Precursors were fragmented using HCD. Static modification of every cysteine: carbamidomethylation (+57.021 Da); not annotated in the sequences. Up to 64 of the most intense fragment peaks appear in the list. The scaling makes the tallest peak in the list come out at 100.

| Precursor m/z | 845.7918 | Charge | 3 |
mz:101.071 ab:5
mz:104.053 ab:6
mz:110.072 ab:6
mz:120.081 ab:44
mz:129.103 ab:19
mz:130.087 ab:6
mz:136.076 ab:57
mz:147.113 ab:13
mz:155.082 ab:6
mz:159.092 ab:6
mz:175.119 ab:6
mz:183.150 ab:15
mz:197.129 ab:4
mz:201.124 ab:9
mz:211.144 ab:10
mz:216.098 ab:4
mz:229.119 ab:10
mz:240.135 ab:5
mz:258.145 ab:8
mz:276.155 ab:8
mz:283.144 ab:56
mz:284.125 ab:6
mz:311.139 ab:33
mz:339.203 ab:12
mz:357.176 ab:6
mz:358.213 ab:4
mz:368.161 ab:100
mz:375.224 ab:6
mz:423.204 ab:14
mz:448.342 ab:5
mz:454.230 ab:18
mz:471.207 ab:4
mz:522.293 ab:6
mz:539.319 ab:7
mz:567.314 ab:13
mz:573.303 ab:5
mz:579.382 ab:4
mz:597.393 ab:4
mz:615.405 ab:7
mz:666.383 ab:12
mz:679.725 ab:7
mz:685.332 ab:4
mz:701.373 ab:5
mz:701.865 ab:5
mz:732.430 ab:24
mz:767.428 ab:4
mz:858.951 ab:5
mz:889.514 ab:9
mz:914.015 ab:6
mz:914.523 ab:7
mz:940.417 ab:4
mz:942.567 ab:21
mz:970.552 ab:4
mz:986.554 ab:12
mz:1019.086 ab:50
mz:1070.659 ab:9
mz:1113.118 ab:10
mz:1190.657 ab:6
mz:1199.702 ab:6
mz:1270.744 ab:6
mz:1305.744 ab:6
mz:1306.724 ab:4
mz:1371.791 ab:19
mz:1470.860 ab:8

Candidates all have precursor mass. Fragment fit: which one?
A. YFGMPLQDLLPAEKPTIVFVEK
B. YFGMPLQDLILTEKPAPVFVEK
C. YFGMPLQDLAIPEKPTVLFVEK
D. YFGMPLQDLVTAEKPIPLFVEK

(D)

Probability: 99%
Labelled peaks: 101.071: imm(Q), 104.053: imm(M), 120.081: imm(F), 129.103: y1-H2O, 130.087: y1-NH3, 136.076: imm(Y), 147.113: y1, 183.150: internal PL-CO, 201.124: internal VT, 211.144: internal PL, 229.119: internal DL, 258.145: y2-H2O, 276.155: y2, 283.144: a2, 311.139: b2, 339.203: internal PLQ, 357.176: internal LQD, 358.213: internal PLF, 368.161: b3, 375.224: y3, 454.230: internal PLQD, 522.293: y4, 567.314: internal PLQDL, 666.383: internal PLQDLV, 732.430: y6, 914.015: y16²⁺, 914.523: y16²⁺ 13C, 942.567: y8, 970.552: y17²⁺, 1019.086: y18²⁺, 1070.659: y9, 1113.118: y20²⁺, 1199.702: y10, 1270.744: y11, 1371.791: y12, 1470.860: y13